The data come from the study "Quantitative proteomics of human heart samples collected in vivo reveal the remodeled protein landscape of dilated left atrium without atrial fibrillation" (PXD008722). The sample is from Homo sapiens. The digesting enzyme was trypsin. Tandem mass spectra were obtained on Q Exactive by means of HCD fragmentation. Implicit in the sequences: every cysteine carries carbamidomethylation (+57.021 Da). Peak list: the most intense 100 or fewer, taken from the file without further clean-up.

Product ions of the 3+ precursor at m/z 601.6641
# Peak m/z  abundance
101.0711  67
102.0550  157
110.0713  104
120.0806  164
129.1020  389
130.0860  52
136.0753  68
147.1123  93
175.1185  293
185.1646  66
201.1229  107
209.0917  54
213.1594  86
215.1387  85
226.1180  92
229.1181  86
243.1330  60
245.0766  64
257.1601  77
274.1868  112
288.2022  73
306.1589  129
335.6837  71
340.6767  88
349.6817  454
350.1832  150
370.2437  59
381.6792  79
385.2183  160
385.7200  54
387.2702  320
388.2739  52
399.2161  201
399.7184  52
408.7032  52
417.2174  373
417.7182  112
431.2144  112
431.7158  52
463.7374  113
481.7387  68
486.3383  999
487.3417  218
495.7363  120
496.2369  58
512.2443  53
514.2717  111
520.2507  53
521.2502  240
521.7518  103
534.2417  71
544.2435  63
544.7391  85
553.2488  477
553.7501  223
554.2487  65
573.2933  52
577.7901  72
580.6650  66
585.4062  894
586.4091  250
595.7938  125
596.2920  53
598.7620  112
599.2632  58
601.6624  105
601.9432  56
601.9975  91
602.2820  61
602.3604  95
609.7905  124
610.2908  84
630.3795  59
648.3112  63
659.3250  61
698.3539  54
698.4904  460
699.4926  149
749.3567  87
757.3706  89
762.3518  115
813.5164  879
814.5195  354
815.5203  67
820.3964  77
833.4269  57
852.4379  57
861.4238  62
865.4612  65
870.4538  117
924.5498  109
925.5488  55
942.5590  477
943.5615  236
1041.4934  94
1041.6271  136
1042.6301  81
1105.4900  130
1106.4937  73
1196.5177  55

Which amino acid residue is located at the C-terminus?
Arginine, i.e. R.

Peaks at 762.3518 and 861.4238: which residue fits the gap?
The gap equals 99.0720 and corresponds to valine (V), which has a residue mass of 99.0684.

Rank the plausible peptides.
  NKRDTM(ox)VEDLVVLVR [99%]

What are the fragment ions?
- y4, 486.3383
- y5, 585.4062
- y7, 813.5164
- y8, 942.5590
- b9^2, 553.2488
- y6, 698.4904
- y7 iso1, 814.5195
- y3, 387.2702
- y1, 175.1185
- y5 iso1, 586.4091
- y8 iso1, 943.5615
- b9^2 iso1, 553.7501
- y4 iso1, 487.3417
- immonium E, 102.0550
- y6 iso1, 699.4926
- y9, 1041.6271
- b9, 1105.4900
- b10^2, 609.7905
- b8^2, 495.7363
- b6, 762.3518
- b7^2, 431.2144
- y2, 274.1868
- b4, 514.2717
- y8-18, 924.5498
- VE-28 internal, 201.1229
- precursor^3, 601.6624
- b9-64, 1041.4934
- b2-17, 226.1180
- precursor^3 iso1, 601.9975
- LV internal, 213.1594
- VE internal, 229.1181
- b9-17^2, 544.7391
- b10^2 iso1, 610.2908
- y9 iso1, 1042.6301
- b6^2, 381.6792
- y2-17, 257.1601
- b9 iso1, 1106.4937
- y7 iso2, 815.5203
- LV-28 internal, 185.1646
- b9^2 iso2, 554.2487
- ED internal, 245.0766
- b9-18^2, 544.2435
- b7, 861.4238
- b11^2, 659.3250
- y3-17, 370.2437
- b8^2 iso1, 496.2369
- a7, 833.4269
- y8-18 iso1, 925.5488
- b6-64, 698.3539
- b7^2 iso1, 431.7158
- y3 iso1, 388.2739

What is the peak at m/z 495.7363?
For m/z 495.7363, the assignment is b8^2: the first 8 residues (NKRDTMVE), charge 2+.

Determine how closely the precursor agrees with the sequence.
The mass error is -0.9 ppm, as the calculated m/z is 601.6646.